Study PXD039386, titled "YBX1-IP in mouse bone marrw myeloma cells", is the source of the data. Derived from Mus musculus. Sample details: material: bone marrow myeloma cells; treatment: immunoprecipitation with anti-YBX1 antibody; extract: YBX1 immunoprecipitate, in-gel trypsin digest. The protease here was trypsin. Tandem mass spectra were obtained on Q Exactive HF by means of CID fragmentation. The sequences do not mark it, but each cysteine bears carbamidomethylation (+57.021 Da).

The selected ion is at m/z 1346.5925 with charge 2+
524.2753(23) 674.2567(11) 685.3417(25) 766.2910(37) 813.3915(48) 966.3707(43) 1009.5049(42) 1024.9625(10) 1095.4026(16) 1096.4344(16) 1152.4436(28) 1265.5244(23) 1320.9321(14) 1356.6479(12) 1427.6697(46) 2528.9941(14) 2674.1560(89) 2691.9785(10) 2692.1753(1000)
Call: SEQEEYEAEGIAW(+31.99)EPVQYFNNK (0.40)
Neutral mass: 2691.170 Da
Interpreted peaks: 2692.1753: p, 813.3915: y6, 1427.6697: y11, 966.3707: b8, 1009.5049: y8, 766.2910: b6, 1152.4436: b10, 685.3417: y5, 1265.5244: b11, 1095.4026: b9, 2528.9941: b21-17, 1356.6479: y10